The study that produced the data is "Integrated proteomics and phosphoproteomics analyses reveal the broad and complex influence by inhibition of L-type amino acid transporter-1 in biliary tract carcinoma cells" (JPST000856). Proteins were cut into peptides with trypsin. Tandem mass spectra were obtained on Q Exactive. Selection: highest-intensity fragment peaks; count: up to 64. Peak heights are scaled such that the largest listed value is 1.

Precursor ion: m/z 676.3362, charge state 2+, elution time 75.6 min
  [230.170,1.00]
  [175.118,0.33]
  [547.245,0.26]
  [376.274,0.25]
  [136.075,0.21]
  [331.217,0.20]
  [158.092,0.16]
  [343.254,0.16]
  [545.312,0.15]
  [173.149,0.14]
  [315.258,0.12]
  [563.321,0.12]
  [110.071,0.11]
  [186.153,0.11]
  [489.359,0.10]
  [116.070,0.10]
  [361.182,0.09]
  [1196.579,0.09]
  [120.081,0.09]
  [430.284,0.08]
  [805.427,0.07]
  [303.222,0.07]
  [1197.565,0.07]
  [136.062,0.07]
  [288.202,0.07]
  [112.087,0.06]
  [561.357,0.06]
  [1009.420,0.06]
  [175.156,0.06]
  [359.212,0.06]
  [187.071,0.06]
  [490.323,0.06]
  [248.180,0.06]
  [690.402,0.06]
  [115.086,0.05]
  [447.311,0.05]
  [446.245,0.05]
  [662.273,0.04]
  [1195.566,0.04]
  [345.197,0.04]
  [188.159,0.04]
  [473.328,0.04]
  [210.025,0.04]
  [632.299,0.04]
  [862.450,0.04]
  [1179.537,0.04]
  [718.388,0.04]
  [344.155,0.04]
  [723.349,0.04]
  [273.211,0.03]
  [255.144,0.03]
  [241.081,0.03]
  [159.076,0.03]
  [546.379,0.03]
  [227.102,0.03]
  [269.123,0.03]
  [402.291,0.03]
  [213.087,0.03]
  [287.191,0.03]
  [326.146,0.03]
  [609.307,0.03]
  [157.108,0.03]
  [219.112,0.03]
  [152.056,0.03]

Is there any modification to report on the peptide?
Yes, it has a TMT 6/10/11-plex tag on the N-terminus, deamidation on Q4 and deamidation on Q9.

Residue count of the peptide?
Peptide length = 10 residues.

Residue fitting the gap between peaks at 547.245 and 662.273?
The distance between the peaks is 115.028, which fits the residue mass of aspartate (D), 115.027.

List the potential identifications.
[TMT6plex]-IFAQ[Deamidated]DGEGQ[Deamidated]R
Posterior probability: 99%

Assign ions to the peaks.
ion	m/z
y1	175.118
y3	361.182
y5	547.245
y6	662.273
y9	1009.420
b1	343.254
b2	490.323
b3	561.357
b4	690.402
b5	805.427
b6	862.450
y1-H2O	157.108
y1-NH3	158.092
y3-NH3	344.155
a1	315.258
Imm-R-NH3	112.087
Imm-F	120.081
tag ion	230.170

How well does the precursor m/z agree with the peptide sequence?
The expected m/z is 676.3382, making the error -3.0 ppm.

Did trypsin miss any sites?
None were missed.